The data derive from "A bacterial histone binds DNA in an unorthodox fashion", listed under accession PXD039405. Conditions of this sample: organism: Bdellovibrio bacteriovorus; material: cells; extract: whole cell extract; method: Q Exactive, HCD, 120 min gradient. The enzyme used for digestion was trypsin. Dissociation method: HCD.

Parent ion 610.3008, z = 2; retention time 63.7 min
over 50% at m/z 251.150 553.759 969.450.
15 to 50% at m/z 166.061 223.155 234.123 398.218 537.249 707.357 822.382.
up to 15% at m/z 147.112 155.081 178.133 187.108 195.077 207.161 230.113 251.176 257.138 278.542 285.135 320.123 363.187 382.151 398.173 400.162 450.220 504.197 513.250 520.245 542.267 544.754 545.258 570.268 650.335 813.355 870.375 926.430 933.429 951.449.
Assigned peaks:
- 147.112: y1
- 363.187: y3
- 450.220: y4
- 537.249: y5
- 650.335: y6
- 707.357: y7
- 822.382: y8
- 969.450: y9
- 553.759: y10++
- 251.150: b2
- 398.218: b3
- 513.250: b4
- 570.268: b5
- 951.449: y9-H2O
- 544.754: y10-H2O++
- 926.430: b9-H2O
- 223.155: a2
- 257.138: int. HF-CO
- 285.135: int. HF
- 320.123: int. FDG
- 400.162: int. HFD
- 545.258: y10-H2O++ 13C
Candidate: IHFDGLSSSEK
Estimated confidence: 99%
Other possibilities: none in contention
Molecular formula: C53H82N14O19 | Error: -0.8 ppm | Backbone bonds with an ion: 9 of 10 | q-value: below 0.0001 | Protein: PilZ domain-containing protein (B9G79_06625, A0A1Z3N715) | Protein positions: 200-210 | Species: Bdellovibrio bacteriovorus | Observed mass: 1218.587 Da